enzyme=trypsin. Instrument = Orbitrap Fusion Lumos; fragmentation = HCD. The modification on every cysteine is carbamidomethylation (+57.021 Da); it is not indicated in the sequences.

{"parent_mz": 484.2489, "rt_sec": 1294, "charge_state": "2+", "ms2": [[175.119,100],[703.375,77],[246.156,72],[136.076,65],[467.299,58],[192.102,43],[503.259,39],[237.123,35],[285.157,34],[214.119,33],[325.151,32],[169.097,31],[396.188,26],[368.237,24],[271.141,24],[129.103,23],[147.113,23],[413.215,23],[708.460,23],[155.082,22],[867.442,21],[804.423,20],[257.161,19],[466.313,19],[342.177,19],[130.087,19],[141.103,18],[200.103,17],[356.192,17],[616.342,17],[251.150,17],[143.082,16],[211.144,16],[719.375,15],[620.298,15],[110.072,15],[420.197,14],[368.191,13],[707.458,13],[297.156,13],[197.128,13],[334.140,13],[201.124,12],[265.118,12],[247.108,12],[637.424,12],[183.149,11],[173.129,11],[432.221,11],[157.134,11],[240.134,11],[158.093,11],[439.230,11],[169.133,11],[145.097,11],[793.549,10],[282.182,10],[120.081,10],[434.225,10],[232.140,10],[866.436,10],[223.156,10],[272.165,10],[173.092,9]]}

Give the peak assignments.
{"175.119": "y1", "246.156": "y2", "432.221": "y4", "503.259": "y5", "616.342": "y6", "703.375": "y7", "804.423": "y8", "265.118": "b2", "158.093": "y1-NH3", "247.108": "b2-H2O", "334.140": "b3-H2O", "237.123": "a2", "136.076": "immonium Y"}

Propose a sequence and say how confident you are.
YTSLAADAR (confidence 90%)

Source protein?
Cytoplasmic chaperone TorD (Moth_1390, Q2RIN6), residues 74 to 82; number of other genes with the same peptide: 1.

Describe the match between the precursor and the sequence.
Taking 484.2458 as the calculated m/z, the error equals +6.4 ppm.

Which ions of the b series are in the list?
b2.